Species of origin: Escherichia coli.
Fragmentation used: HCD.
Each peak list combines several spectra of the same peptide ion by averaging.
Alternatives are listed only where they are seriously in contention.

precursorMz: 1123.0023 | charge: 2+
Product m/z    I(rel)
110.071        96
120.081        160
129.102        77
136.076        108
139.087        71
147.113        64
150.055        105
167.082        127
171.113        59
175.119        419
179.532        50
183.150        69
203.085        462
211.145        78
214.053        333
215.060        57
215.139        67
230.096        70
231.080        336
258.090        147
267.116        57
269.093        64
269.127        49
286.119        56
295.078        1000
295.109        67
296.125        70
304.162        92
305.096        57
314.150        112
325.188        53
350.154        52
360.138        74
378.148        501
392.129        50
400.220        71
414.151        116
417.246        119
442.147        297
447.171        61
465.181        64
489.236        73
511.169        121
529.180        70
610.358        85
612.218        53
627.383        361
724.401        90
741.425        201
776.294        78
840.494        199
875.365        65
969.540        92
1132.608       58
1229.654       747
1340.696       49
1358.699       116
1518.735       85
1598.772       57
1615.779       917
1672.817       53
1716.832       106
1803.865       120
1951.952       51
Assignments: 120.081 = imm F, 136.076 = imm Y, 175.119 = y1, 183.150 = PI-CO internal, 211.145 = PI internal, 230.096 = PC(cam)-CO internal, 231.080 = b2-CH4SO, 258.090 = PC(cam) internal, 267.116 = M(ox)F-CO internal, 295.078 = b2, 295.109 = M(ox)F internal, 304.162 = y2, 325.188 = NPI internal, 378.148 = b3-CH4SO, 400.220 = y3-NH3, 414.151 = a3, 417.246 = y3, 442.147 = b3, 465.181 = b4-CH4SO, 489.236 = PYEV internal, 511.169 = b4-H2O, 529.180 = b4, 610.358 = y5-NH3, 612.218 = b5-H2O, 627.383 = y5, 724.401 = y6-NH3, 741.425 = y6, 776.294 = PC(cam)EPYE internal, 840.494 = y7, 969.540 = y8, 1132.608 = y9, 1229.654 = y10, 1340.696 = y11-H2O, 1358.699 = y11, 1518.735 = y12, 1615.779 = y13, 1716.832 = y14, 1803.865 = y15
Proposed sequence: M(ox)M(ox)FSTPC(cam)EPYEVNPILER (prob. 99%)
Mods: oxidation on M1, oxidation on M2 and carbamidomethylation on C7
Formula: C97H149N23O32S3
Calculated mass: 2243.9901 Da
Bonds covered: 15 of 17
From protein: Citrate synthase (gltA, P0ABH7)
Residues: 201-218
Protein's organism: Escherichia coli